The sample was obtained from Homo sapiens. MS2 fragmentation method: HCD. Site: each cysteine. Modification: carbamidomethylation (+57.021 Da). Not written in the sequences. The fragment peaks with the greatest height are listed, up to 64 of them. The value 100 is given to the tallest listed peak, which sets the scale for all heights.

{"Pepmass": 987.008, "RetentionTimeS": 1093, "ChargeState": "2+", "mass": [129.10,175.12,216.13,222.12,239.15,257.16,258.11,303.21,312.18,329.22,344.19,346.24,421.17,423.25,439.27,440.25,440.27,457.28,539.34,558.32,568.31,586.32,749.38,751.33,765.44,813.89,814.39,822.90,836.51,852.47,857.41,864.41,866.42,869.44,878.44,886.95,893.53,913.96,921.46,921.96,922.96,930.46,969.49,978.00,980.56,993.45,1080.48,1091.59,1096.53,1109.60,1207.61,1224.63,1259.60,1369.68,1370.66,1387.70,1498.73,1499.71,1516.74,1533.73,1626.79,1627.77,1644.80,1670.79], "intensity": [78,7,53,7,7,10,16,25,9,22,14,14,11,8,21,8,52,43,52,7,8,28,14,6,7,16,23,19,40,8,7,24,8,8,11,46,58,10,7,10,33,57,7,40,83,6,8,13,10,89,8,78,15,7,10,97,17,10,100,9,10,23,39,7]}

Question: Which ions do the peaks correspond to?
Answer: 303.21 [y2], 440.27 [y3], 539.34 [y4], 836.51 [y7], 893.53 [y8], 980.56 [y9], 1109.60 [y10], 1224.63 [y11], 1387.70 [y12], 1516.74 [y13], 1644.80 [y14], 822.90 [y14^2+], 886.95 [y15^2+], 930.46 [y16^2+], 329.22 [b3], 457.28 [b4], 586.32 [b5], 749.38 [b6], 864.41 [b7], 993.45 [b8], 1080.48 [b9], 1533.73 [b14], 1670.79 [b15], 913.96 [b16^2+], 129.10 [y1-H2O], 423.25 [y3-NH3], 1091.59 [y10-H2O], 1207.61 [y11-NH3], 1369.68 [y12-H2O], 1370.66 [y12-NH3], 1498.73 [y13-H2O], 1499.71 [y13-NH3], 1626.79 [y14-H2O], 1627.77 [y14-NH3], 813.89 [y14-H2O^2+], 814.39 [y14-NH3^2+], 878.44 [y15-NH3^2+], 921.46 [y16-H2O^2+], 921.96 [y16-NH3^2+], 439.27 [b4-H2O], 440.25 [b4-NH3], 568.31 [b5-H2O], 558.32 [a5], 978.00 [precursor-H2O^2+], 216.13 [int. SK], 257.16 [int. KQ], 258.11 [int. QE], 344.19 [int. SKQ], 421.17 [int. QEY]

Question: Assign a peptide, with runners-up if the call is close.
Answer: ISKQEYDESGPSIVHRK
Confidence: very high, 99%